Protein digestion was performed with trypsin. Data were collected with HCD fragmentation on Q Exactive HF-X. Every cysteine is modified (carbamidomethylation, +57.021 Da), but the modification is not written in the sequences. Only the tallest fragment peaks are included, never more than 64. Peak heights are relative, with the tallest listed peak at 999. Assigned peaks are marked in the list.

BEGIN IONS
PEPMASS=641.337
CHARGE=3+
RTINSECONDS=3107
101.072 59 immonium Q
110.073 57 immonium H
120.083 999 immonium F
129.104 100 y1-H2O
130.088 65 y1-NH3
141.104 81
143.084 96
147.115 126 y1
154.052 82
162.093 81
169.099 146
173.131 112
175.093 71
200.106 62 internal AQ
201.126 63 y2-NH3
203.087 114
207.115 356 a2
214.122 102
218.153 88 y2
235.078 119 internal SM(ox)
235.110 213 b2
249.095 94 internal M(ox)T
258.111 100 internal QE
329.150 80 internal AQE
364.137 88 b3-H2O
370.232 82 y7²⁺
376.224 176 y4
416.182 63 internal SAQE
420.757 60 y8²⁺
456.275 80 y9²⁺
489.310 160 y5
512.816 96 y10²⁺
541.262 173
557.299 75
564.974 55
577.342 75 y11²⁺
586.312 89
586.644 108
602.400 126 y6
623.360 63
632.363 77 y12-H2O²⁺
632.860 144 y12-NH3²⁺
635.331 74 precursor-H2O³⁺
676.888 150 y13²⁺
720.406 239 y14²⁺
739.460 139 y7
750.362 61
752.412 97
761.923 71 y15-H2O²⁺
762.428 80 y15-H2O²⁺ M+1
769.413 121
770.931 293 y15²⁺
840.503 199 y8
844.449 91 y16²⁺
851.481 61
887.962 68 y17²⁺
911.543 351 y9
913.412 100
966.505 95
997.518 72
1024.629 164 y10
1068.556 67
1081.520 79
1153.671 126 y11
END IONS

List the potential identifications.
FSM(ox)TSAQEIATHIIGTAK, high, 85%; FSM(ox)TSAQEIATHILGTAK, very low, 15%
Leucine and isoleucine cannot be told apart here.
Apparently also in the isolation window: AAAADLGYFNIR, charge 2, m/z 641.34; its peaks: b2 143.084, b3 214.122, y6 769.413, y8 997.518, y9 1068.556